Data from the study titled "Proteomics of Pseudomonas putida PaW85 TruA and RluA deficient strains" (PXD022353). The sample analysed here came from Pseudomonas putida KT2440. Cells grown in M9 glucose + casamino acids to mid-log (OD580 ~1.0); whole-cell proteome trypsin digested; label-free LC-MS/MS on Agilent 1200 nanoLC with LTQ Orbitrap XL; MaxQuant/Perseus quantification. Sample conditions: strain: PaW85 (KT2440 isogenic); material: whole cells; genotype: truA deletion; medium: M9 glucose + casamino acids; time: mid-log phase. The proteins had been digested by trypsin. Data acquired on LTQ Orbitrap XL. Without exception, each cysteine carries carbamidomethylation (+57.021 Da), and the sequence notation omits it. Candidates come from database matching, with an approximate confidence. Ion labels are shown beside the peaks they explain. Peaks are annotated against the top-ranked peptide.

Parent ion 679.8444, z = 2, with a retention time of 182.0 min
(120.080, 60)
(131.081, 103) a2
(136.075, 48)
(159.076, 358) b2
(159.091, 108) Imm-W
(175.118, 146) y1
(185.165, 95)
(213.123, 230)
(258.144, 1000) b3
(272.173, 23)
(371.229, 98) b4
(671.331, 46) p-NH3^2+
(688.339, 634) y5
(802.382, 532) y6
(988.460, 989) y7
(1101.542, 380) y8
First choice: SAVIWNPWTER
Estimated confidence: 0.99
Other possibilities: n/a
Chemical formula: C63H91N17O17 | Theoretical neutral mass: 1357.6779 Da | Precursor error: -2.7 ppm | Share of listed intensity explained: 91% | Bonds covered: 6 of 10 | Protein: Putative glucose-6-phosphate 1-epimerase (PP_5332, Q88C51) | Location: 241-251 | Taxon: Pseudomonas putida | Order not fixed by the main ion series: S1-A2, P7-E10